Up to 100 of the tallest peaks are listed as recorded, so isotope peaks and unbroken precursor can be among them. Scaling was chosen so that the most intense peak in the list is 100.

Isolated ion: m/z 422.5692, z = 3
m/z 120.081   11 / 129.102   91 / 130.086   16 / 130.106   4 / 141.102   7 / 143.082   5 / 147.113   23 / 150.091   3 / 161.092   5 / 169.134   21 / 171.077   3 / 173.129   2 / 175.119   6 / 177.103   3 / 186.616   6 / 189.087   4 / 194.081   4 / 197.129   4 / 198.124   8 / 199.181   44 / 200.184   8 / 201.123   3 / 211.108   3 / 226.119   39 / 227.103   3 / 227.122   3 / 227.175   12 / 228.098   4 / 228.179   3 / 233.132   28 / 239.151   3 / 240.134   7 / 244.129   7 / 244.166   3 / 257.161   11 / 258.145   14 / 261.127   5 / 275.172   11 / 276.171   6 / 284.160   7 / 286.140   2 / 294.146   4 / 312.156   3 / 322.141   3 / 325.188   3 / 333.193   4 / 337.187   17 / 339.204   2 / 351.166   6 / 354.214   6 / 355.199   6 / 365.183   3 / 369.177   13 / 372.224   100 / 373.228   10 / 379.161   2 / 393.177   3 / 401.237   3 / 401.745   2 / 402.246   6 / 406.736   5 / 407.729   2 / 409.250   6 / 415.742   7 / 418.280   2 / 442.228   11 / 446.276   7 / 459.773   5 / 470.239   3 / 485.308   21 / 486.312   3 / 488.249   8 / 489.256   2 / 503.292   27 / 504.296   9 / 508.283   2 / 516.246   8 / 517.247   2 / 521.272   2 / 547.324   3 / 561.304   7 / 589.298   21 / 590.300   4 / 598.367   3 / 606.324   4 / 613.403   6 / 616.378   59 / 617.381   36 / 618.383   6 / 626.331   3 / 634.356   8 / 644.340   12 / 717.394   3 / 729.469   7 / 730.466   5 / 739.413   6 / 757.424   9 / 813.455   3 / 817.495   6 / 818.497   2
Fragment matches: {"147.113": "y(1)", "275.172": "y(2)", "372.224": "y(3)", "186.616": "y(3)(2+)", "485.308": "y(4)", "613.403": "y(5)", "817.495": "y(7)", "409.250": "y(7)(2+)", "459.773": "y(8)(2+)", "503.292": "y(9)(2+)", "261.127": "b(2)", "129.102": "y(1)-H2O", "130.086": "y(1)-NH3", "257.161": "y(2)-H2O", "258.145": "y(2)-NH3", "354.214": "y(3)-H2O", "355.199": "y(3)-NH3", "197.129": "b(2)-CH4SO", "284.160": "b(3)-CH4SO", "442.228": "b(5)-CH4SO", "589.298": "b(6)-CH4SO", "717.394": "b(7)-CH4SO", "233.132": "a(2)", "401.237": "prec-CH4SO(3+)", "333.193": "GFK internal", "339.204": "IPQ internal", "393.177": "STGF internal", "446.276": "GFKI internal", "120.081": "immonium F", "130.106": "y(1)-H2O+i", "373.228": "y(3)+i", "486.312": "y(4)+i", "590.300": "b(6)-CH4SO+i", "818.497": "y(7)+i"}
Proposed peptides:
* M(+15.99)LSTGFKIPQK, firm
Modified residues: oxidation on M1
Formula: C57H96N14O16S
Calculated mass: 1264.6849 Da
Share of listed intensity explained: 49%
Neutral mass: 1264.686 Da
Residues the ladder does not order: M1-L2, G5-F6

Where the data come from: Taxon: Homo sapiens. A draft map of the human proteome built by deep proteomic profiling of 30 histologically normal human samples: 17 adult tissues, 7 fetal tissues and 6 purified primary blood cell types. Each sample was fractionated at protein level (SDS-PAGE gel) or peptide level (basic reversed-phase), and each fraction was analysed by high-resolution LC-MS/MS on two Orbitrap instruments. The sample: clinical group: histologically normal; time: fetal; material: liver; extract: basic reversed-phase peptide fractionation; method: basic reversed-phase fractionation, LTQ Orbitrap Elite; fraction: 13. How were the ions fragmented? By HCD.